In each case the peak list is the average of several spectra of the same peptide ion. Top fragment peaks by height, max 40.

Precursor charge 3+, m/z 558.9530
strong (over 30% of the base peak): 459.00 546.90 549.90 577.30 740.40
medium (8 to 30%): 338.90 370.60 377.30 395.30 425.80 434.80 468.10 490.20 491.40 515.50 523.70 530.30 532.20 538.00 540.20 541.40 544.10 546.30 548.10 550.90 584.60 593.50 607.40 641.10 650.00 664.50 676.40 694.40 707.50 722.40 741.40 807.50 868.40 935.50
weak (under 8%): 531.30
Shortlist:
  HIQEVSIQYSLDSR (firm)
Mods: none
Calculated monoisotopic mass: 1673.8373 Da
Annotated peaks: 377.30 y3, 395.30 b7-H2O++, 434.80 y7++, 490.20 y4, 549.90 b9++, 577.30 y5, 584.60 y10++ or b10-H2O++, 593.50 b10++, 607.40 b5, 650.00 b11++, 676.40 b6-H2O, 694.40 b6, 707.50 b12++, 722.40 y6-H2O, 740.40 y6, 741.40 y6 13C, 807.50 b7, 868.40 y7, 935.50 b8

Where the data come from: Sample species: Schizosaccharomyces pombe. Fragmentation mode: CID. Fragment m/z values are accurate only to about 0.5.